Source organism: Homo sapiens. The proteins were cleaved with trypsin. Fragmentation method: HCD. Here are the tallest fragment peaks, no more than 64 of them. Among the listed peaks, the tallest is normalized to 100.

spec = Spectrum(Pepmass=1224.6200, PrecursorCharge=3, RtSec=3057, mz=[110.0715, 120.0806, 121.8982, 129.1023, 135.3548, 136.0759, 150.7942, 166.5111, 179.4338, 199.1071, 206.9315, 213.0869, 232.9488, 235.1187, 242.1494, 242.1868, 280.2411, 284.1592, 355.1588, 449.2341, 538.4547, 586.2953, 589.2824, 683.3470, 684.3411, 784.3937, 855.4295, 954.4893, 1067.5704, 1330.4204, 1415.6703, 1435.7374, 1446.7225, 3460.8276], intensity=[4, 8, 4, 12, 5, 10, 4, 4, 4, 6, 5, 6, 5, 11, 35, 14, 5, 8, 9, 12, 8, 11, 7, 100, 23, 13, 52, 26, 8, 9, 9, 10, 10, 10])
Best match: IQLKPEQFSSYLTSPDVGFSSYELVATPHNTSK via the M+1 peak
Estimated confidence: fairly high
Next best: IQLKPEQ(deam)FSSYLTSPDVGFSSYELVATPHNTSK (very low)
Either deamidation, or the instrument picked a heavier isotope.
Modified residues: none | Theoretical neutral mass: 3669.8203 Da | Source protein: 7SK snRNA methylphosphate capping enzyme (MEPCE, Q7L2J0) | Protein positions: 640-672 | Species: Homo sapiens | Measured neutral mass: 3670.838 Da (M+1 peak)
Peaks accounted for for the first candidate: {"imm(H)": 110.0715, "imm(F)": 120.0806, "y1-H2O": 129.1023, "imm(Y)": 136.0759, "int(TP)": 199.1071, "int(PD)": 213.0869, "int(PH)": 235.1187, "b2": 242.1494, "int(LK)": 242.1868, "int(PEQ)": 355.1588, "y4": 449.2341, "y5": 586.2953, "y6": 683.3470, "y7": 784.3937, "y8": 855.4295, "y9": 954.4893, "y10": 1067.5704, "y13": 1446.7225}